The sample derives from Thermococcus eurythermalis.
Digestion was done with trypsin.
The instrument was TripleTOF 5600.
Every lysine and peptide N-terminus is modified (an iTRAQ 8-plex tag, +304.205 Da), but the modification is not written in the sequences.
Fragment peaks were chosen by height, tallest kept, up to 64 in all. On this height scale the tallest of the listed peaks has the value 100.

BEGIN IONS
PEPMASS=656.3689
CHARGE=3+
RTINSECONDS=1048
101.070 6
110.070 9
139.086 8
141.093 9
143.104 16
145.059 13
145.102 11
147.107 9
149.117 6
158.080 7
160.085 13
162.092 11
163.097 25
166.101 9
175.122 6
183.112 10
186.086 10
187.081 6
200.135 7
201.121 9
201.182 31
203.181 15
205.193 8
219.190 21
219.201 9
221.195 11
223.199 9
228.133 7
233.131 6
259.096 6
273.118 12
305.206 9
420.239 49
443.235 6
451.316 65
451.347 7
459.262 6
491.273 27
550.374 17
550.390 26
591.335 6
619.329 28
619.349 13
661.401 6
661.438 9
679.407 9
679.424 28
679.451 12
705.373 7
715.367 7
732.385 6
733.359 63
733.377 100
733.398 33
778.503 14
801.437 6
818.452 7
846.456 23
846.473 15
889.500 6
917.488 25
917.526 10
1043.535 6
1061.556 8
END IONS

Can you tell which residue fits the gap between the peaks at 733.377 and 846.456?
The peaks are 113.079 apart, matching leucine or isoleucine (L/I) with residue mass 113.084.

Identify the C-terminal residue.
Residue: lysine (K).

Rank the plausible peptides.
DAQNIASGQVEVK (firm, 99%)

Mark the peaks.
m/z 451.316: y1+
m/z 550.390: y2+
m/z 679.424: y3+
m/z 778.503: y4+
m/z 420.239: b1+
m/z 491.273: b2+
m/z 619.329: b3+
m/z 733.377: b4+
m/z 846.456: b5+
m/z 917.488: b6+
m/z 1061.556: b8+
m/z 715.367: b4-H2O+
m/z 1043.535: b8-H2O+
m/z 591.335: a3+
m/z 889.500: a6+
m/z 145.059: internal-SG
m/z 186.086: internal-GQ
m/z 228.133: internal-NI
m/z 273.118: internal-SGQ
m/z 101.070: imm. Q

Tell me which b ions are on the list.
b1, b2, b3, b4, b5, b6 and b8.

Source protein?
Preprotein translocase subunit SecB (TEU_08670, A0A097QV93), residues 16 to 28.

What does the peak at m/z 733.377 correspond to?
Assignment for m/z 733.377: b4+, i.e. the first 4 residues (DAQN), charge 1+.

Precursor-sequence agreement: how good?
Calculated m/z: 656.3721; error: -4.9 ppm.